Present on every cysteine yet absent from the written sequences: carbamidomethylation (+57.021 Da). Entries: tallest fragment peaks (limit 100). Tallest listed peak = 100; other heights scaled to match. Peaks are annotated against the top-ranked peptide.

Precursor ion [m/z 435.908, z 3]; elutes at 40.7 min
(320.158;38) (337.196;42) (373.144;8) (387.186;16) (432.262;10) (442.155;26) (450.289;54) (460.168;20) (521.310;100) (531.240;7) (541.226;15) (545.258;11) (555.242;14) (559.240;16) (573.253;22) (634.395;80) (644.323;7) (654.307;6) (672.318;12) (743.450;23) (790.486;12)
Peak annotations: y4 = 521.310, y5 +L = 634.395, y7 +GV = 790.486, b4 = 387.186, b6 +EG = 573.253, b7 +V = 672.318, y2-NH3 = 320.158, y3-H2O = 432.262, b6-H2O = 555.242, b7-H2O = 654.307, a6 = 545.258, a7 = 644.323
Likeliest peptide: ISADEGVLALW[Trp->Kynurenin]K
Chance of being right: 0.40

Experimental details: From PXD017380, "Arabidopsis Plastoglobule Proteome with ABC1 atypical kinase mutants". Sample: Arabidopsis thaliana. Conditions of this sample: strain: Col-0; time: 2.5 weeks growth; medium: soil, 16 hour photoperiod. The protein sample was treated with trypsin for digestion. Instrument for these spectra: Q Exactive.